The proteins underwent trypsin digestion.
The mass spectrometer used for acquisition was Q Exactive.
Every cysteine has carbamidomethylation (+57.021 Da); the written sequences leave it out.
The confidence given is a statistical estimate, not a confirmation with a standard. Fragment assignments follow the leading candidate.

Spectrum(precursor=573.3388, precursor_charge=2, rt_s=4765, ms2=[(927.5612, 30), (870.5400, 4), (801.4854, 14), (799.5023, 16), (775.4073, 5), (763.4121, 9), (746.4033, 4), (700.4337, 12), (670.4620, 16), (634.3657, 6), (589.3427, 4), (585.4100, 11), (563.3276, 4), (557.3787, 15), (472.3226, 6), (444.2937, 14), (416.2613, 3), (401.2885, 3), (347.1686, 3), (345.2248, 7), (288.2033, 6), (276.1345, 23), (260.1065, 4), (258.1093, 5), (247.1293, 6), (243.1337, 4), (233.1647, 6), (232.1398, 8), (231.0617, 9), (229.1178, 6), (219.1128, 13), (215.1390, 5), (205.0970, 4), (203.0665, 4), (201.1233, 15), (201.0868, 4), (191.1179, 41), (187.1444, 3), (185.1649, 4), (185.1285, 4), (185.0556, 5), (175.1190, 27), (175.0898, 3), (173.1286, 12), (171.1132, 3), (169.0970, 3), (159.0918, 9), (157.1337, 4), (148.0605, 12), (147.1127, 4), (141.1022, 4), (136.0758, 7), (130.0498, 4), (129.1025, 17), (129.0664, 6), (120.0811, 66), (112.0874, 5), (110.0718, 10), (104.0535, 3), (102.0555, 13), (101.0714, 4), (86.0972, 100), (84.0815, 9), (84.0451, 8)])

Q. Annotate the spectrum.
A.
  175.1190 y1 +R
  232.1398 y2 +G
  345.2248 y3 +L
  444.2937 y4 +V
  557.3787 y5 +I
  670.4620 y6 +L
  799.5023 y7 +E
  870.5400 y8 +A
  927.5612 y9 +G
  219.1128 b2 +AF
  276.1345 b3 +G
  347.1686 b4 +A
  191.1179 a2
  101.0714 internal-GA-28
  129.0664 internal-GA
  171.1132 internal-LG
  201.0868 internal-AE
  205.0970 internal-FG
  215.1390 internal-EL-28
  243.1337 internal-EL
  258.1093 internal-GAE
  84.0451 immonium E-18
  86.0972 immonium L/I
  102.0555 immonium E
  112.0874 immonium R-17
  120.0811 immonium F

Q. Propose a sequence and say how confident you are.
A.
1. AFGAELIVLGR (almost certain, 99%)